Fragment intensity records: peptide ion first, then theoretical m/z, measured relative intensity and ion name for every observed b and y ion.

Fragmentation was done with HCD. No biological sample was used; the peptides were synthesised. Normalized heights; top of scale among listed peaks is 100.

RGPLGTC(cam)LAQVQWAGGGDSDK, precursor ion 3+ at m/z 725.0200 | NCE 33
  147.113, 14 y1
  262.140, 8 y2
  349.172, 24 y3
  353.654, 3 y8++
  371.687, 14 b7++
  424.267, 7 b4
  428.229, 23 b8++
  463.747, 38 b9++
  481.288, 4 b5
  521.220, 10 y5
  527.777, 25 b10++
  577.311, 13 b11++
  578.242, 17 y6
  582.336, 10 b6
  635.263, 99 y7
  641.340, 7 b12++
  706.300, 100 y8
  734.380, 20 b13++
  742.366, 53 b7
  769.898, 4 b14++
  855.451, 51 b8
  892.380, 83 y9
  926.488, 63 b9
  1020.438, 24 y10
  1054.546, 70 b10
  1119.506, 19 y11
  1153.615, 24 b11
  1247.565, 8 y12
  1281.673, 25 b12
  1318.602, 4 y13

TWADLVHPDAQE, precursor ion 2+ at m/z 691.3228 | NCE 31
  148.060, 14 y1
  276.119, 5 y2
  288.134, 100 b2
  347.156, 3 y3
  359.171, 9 b3
  462.183, 1 y4
  474.198, 8 b4
  553.767, 1 b10++
  559.236, 54 y5
  587.282, 4 b5
  617.796, 1 b11++
  686.351, 3 b6
  696.295, 29 y6
  795.363, 10 y7
  823.410, 6 b7
  908.447, 11 y8
  920.462, 2 b8
  1023.474, 25 y9
  1035.489, 2 b9
  1094.511, 76 y10
  1106.526, 5 b10
  1234.585, 2 b11
  1280.591, 2 y11

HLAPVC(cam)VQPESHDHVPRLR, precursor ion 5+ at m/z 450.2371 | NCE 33
  175.119, 24 y1
  210.124, 2 b4++
  251.150, 51 b2
  259.658, 2 b5++
  271.182, 7 y4++
  288.203, 3 y2
  320.716, 3 y5++
  322.187, 100 b3
  339.673, 2 b6++
  343.862, 3 y8+++
  372.872, 9 y9+++
  389.246, 62 y6++
  419.240, 21 b4
  446.759, 16 y7++
  448.237, 36 y11+++
  515.289, 17 y8++
  518.309, 48 b5
  541.357, 25 y4
  558.805, 54 y9++
  623.326, 31 y10++
  640.425, 3 y5
  671.852, 94 y11++
  678.339, 11 b6
  735.882, 6 y12++
  777.484, 23 y6
  892.511, 2 y7